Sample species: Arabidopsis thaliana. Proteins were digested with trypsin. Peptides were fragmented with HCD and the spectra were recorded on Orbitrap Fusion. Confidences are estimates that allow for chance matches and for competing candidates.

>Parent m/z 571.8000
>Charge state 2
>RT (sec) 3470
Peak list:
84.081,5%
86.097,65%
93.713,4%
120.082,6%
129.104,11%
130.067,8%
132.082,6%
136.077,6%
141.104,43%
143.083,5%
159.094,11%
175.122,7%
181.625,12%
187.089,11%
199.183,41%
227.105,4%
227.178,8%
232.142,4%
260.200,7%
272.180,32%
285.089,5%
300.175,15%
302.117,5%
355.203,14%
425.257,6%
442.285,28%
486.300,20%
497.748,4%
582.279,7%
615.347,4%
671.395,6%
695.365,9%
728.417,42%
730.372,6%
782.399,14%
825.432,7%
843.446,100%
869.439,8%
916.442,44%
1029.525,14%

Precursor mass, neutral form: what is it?
Using (m/z − 1.00728) × 2, the mass is 1141.585 Da.

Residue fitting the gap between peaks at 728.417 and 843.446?
The spacing comes out at 115.029. That corresponds to aspartate (D), residue mass 115.027.

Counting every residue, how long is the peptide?
A total of 10 residues.

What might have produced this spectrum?
LWDGTQPLGR
ID confidence: high, 99%
Next best: none

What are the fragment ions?
y1 (175.122) | y2 (232.142) | y4 (442.285) | y6 (671.395) | y7 (728.417) | y8 (843.446) | y9 (1029.525) | b2 (300.175) | y4-NH3 (425.257) | y8-H2O (825.432) | a2 (272.180) | internal WD (302.117) | immonium L/I (86.097) | immonium W (159.094)

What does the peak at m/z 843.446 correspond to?
The peak at m/z 843.446 belongs to y8, i.e. the last 8 residues (DGTQPLGR), charge 1+.